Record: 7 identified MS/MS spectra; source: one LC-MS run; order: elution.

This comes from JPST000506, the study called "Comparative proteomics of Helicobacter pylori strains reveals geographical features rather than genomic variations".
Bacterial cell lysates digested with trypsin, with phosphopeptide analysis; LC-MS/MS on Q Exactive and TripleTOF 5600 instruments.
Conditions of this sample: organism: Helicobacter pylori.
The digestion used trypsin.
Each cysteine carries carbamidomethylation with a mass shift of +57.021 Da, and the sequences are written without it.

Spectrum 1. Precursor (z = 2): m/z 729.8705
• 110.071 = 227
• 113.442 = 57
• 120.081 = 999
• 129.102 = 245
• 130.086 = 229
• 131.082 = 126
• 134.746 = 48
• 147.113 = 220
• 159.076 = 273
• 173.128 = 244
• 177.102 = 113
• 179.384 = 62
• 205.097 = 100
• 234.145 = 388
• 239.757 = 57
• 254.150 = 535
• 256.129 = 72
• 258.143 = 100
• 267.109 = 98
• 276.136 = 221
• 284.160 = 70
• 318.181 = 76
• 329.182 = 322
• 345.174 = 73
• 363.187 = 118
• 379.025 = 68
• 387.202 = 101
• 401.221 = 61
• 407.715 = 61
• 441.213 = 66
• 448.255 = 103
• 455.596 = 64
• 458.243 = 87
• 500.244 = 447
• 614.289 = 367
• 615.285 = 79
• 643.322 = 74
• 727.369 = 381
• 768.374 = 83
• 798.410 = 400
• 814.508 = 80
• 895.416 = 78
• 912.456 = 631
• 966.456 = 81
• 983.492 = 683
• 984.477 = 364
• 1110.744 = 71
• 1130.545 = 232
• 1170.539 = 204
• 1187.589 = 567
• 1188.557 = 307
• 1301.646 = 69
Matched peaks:
  147.113 y1
  234.145 y2
  363.187 y3
  500.244 y4
  614.289 y5
  727.369 y6
  798.410 y7
  912.456 y8
  983.492 y9
  1130.545 y10
  1187.589 y11
  159.076 b2
  329.182 b4
  129.102 y1-H2O
  130.086 y1-NH3
  345.174 y3-H2O
  895.416 y8-NH3
  966.456 y9-NH3
  1170.539 y11-NH3
  254.150 b3-H2O
  458.243 b5-H2O
  643.322 b7-H2O
  131.082 a2
  177.102 int. GF-CO
  205.097 int. GF
  258.143 int. SLG
  267.109 int. HE
  276.136 int. GFA
  318.181 int. LGF
  110.071 imm(H)
  120.081 imm(F)
Suggested sequence: ASLGFANALNHESK
Conf.: 99%
Modifications: none

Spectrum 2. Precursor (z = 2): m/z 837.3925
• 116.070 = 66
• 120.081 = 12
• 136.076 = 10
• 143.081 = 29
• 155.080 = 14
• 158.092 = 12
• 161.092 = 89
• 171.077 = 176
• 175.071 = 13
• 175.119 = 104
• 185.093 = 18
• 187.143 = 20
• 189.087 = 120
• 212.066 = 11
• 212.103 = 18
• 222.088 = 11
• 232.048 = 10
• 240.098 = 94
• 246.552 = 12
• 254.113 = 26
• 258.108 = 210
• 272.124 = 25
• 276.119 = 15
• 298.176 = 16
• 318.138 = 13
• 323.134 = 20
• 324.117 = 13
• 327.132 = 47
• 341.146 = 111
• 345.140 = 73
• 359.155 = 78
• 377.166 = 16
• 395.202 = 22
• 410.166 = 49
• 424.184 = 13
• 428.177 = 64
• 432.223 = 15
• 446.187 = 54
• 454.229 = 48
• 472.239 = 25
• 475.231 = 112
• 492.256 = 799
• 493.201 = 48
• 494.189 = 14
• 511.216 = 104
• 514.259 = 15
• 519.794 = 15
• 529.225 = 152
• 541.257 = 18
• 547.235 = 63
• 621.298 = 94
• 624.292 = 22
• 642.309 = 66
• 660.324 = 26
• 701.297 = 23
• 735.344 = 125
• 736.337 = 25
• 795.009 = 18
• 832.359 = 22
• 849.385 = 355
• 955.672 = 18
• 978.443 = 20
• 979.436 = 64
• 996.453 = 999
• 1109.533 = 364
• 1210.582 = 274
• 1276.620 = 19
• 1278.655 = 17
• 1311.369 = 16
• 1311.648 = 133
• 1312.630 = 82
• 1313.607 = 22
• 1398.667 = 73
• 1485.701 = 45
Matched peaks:
  175.119 y1
  395.202 y3
  492.256 y4
  621.298 y5
  735.344 y6
  849.385 y7
  996.453 y8
  1109.533 y9
  1210.582 y10
  1398.667 y12
  1485.701 y13
  189.087 b2
  276.119 b3
  158.092 y1-NH3
  475.231 y4-NH3
  832.359 y7-NH3
  978.443 y8-H2O
  979.436 y8-NH3
  171.077 b2-H2O
  258.108 b3-H2O
  345.140 b4-H2O
  446.187 b5-H2O
  547.235 b6-H2O
  660.324 b7-H2O
  161.092 a2
  155.080 int. PG
  175.071 int. SS
  323.134 int. NEP-H2O
  341.146 int. NEP
  377.166 int. TSST
  120.081 imm(F)
  136.076 imm(Y)
Suggested sequence: STSSTTIFNNEPGYR
Conf.: 99%
Modifications: none

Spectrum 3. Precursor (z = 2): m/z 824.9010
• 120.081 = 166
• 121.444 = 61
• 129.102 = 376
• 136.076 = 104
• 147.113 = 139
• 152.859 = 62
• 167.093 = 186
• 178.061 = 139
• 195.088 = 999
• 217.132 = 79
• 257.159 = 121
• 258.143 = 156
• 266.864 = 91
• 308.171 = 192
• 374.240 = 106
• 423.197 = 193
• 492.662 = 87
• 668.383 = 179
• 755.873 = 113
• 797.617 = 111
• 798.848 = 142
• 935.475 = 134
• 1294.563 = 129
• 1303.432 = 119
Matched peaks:
  147.113 y1
  374.240 y3
  935.475 y8
  195.088 b2
  308.171 b3
  423.197 b4
  129.102 y1-H2O
  257.159 y2-H2O
  258.143 y2-NH3
  167.093 a2
  120.081 imm(F)
  136.076 imm(Y)
Suggested sequence: GHLDYQEGDLFVQK
Conf.: 90%
Modifications: none

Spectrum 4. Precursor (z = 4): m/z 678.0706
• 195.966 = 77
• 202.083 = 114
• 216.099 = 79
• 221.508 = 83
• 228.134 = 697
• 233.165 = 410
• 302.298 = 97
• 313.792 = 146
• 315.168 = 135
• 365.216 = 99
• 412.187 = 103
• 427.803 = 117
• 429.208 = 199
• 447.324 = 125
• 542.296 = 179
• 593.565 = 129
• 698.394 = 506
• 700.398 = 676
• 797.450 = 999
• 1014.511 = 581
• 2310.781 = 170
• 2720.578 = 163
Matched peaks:
  700.398 y7
  797.450 y8
  1014.511 y10
  228.134 b2
  315.168 b3
  429.208 b4
  542.296 b5
  412.187 b4-NH3
  202.083 int. NS
  216.099 int. NT
  365.216 int. PPGL
Suggested sequence: LNSNIYNTGDCTGSVVGCPPGLTANK
Conf.: 90%
Modifications: only the fixed ones

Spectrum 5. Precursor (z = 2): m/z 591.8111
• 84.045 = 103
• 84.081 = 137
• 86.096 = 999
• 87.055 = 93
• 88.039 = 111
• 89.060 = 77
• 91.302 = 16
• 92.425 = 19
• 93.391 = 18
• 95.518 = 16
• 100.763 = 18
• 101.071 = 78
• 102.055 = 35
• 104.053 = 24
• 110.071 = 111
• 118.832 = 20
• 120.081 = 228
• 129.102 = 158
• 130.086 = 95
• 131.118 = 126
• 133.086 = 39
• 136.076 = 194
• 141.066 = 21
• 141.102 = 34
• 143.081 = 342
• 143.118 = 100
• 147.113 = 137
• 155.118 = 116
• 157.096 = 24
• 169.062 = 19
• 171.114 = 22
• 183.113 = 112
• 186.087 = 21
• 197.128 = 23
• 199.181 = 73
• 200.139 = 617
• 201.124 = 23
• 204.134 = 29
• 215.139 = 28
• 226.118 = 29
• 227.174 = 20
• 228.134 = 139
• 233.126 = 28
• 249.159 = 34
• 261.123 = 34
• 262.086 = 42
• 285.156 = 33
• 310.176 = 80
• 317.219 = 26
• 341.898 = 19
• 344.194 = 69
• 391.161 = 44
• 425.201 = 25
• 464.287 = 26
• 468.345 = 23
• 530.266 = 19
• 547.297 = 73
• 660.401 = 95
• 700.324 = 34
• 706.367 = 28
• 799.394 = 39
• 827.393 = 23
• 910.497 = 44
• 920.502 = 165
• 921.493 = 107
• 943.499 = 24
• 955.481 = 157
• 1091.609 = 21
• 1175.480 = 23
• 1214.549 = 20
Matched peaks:
  147.113 y1
  310.176 y2
  425.201 y3
  700.324 y5
  799.394 y6
  955.481 y8
  228.134 b2
  285.156 b3
  129.102 y1-H2O
  130.086 y1-NH3
  87.055 a1
  200.139 a2
  143.118 int. IG-CO
  157.096 int. GV
  171.114 int. IG
  391.161 int. FQD
  84.045 imm(Q-NH3)
  84.081 imm(K-NH3)
  86.096 imm(L/I)
  88.039 imm(D)
  101.071 imm(Q)
  120.081 imm(F)
  136.076 imm(Y)
Suggested sequence: NIGVVFQDYK
Conf.: 99%
Modifications: none

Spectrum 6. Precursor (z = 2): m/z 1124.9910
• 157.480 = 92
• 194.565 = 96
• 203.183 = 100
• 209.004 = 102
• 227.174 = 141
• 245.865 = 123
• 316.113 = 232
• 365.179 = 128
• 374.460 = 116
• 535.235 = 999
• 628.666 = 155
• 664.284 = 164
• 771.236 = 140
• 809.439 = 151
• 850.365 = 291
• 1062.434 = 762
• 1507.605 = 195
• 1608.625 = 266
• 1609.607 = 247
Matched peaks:
  535.235 y4
  664.284 y5
  850.365 y6
  1062.434 y8
  1608.625 y13
  316.113 b3
  227.174 int. IL
Suggested sequence: EGEILVTDNTDPDWEPCMK
Conf.: 90%
Modifications: only the fixed ones; Protein: Phosphoenolpyruvate synthase (ppsA, P56070); Protein's organism: Helicobacter pylori

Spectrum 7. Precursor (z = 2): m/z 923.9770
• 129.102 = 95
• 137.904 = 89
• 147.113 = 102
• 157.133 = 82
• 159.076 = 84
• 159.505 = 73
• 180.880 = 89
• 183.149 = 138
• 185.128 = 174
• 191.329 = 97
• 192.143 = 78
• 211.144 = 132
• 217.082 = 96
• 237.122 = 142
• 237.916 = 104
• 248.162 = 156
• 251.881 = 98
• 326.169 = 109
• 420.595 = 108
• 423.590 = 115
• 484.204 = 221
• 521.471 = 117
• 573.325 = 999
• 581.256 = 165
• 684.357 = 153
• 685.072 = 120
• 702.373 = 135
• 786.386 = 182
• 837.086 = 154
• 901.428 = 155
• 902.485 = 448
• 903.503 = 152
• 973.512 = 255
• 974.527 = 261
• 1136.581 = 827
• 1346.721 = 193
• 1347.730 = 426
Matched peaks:
  147.113 y1
  248.162 y2
  573.325 y5
  702.373 y6
  902.485 y8
  973.512 y9
  1136.581 y10
  1346.721 y12
  185.128 b2
  129.102 y1-H2O
  684.357 y6-H2O
  484.204 b5-NH3
  581.256 b6-NH3
  157.133 a2
  159.076 int. AS
  183.149 int. PI-CO
  211.144 int. PI
  326.169 int. PDI
Suggested sequence: IASDNPIYASIEPDITK
Conf.: 99%
Modifications: none